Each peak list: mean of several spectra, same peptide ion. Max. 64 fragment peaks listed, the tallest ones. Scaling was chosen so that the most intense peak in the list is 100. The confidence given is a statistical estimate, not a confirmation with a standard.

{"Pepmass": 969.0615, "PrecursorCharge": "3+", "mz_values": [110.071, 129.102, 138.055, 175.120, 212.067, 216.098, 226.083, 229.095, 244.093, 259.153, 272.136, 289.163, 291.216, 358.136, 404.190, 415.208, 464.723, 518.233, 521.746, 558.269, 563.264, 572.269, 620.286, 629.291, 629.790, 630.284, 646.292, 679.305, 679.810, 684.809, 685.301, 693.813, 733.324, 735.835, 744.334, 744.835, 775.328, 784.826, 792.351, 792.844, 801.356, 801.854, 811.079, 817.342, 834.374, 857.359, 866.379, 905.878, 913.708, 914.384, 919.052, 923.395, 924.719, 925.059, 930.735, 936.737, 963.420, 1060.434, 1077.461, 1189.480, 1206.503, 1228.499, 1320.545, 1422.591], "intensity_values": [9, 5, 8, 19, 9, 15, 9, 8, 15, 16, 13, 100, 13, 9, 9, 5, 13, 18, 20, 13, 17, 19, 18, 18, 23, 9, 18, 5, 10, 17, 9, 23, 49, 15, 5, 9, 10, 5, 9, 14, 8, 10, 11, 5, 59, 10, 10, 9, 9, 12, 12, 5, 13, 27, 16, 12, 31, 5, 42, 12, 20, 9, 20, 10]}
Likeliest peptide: (itraq4)-NSS(ph)RNNENTNETNENETSQNDNR [tentative] / (itraq4)-NS(ph)SRNNENTNETNENETSQNDNR [tentative]
Annotation (first sequence): 175.12 -> y1; 216.10 -> internal NT; 226.08 -> internal NE-H2O; 229.10 -> internal NN; 244.09 -> internal NE; 259.15 -> b1; 272.14 -> y2-NH3; 289.16 -> y2; 358.14 -> internal NNE; 404.19 -> y3; 415.21 -> b3-H3PO4; 464.72 -> b7-H3PO4 2+; 518.23 -> y4; 521.75 -> b8-H3PO4 2+; 572.27 -> b9-H3PO4 2+; 629.29 -> b10-H3PO4 2+; 629.79 -> b10-H3PO4 2+ isotope; 630.28 -> b10-H3PO4 2+ 2nd isotope; 646.29 -> y5; 693.81 -> b11-H3PO4 2+; 733.32 -> y6; 744.33 -> b12-H3PO4 2+; 801.36 -> b13-H3PO4 2+; 801.85 -> b13-H3PO4 2+ isotope; 817.34 -> y7-NH3; 834.37 -> y7; 963.42 -> y8; 1060.43 -> y9-NH3; 1077.46 -> y9; 1189.48 -> y10-NH3; 1206.50 -> y10; 1320.55 -> y11

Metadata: Sample species: Plasmodium falciparum. Peptide fragmentation: HCD.